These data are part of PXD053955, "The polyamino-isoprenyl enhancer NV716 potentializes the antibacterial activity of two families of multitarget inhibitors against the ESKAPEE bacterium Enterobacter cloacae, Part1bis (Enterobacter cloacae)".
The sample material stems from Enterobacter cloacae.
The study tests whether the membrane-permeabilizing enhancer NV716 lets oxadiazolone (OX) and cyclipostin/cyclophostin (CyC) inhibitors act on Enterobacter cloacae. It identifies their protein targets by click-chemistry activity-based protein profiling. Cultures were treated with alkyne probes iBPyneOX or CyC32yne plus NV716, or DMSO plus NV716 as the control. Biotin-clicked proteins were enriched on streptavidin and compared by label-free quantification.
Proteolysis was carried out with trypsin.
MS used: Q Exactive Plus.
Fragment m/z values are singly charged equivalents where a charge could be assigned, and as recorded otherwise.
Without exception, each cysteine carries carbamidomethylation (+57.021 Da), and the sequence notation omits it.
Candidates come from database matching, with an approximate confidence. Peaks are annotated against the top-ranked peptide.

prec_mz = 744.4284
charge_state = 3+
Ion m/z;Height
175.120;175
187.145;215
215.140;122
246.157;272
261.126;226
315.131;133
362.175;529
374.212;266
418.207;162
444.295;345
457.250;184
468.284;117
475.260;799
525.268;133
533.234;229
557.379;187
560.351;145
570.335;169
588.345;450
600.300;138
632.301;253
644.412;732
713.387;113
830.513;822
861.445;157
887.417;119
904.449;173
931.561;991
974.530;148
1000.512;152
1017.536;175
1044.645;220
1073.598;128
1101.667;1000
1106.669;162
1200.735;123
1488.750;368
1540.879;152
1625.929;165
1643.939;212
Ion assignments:
175.120: y1 +R
444.295: y4 +GVI
557.379: y5 +L
644.412: y6 +S
830.513: y8 +SV
931.561: y9 +T
1044.645: y10 +L
1101.667: y11 +G
1200.735: y12 +V
1643.939: y17
215.140: b2 +TI
362.175: b3 +M(+15.99)
475.260: b4 +L
588.345: b5 +I
1625.929: y17-H2O
457.250: b4-H2O
570.335: b5-H2O
187.145: a2
560.351: a5
261.126: int. IM(+15.99)
374.212: int. IM(+15.99)L
Putative IDs: {"TIM(+15.99)LIPTGTSVGLTSVSLGVIR": "99%"}
Modifications: oxidation on M3
Calculated mass: 2230.2607 Da
Precursor mass error: +1.2 ppm
Precursor neutral mass: 2230.263 Da
Order taken from the database: T1-I2, P6-S10, S15-V16, G19-I21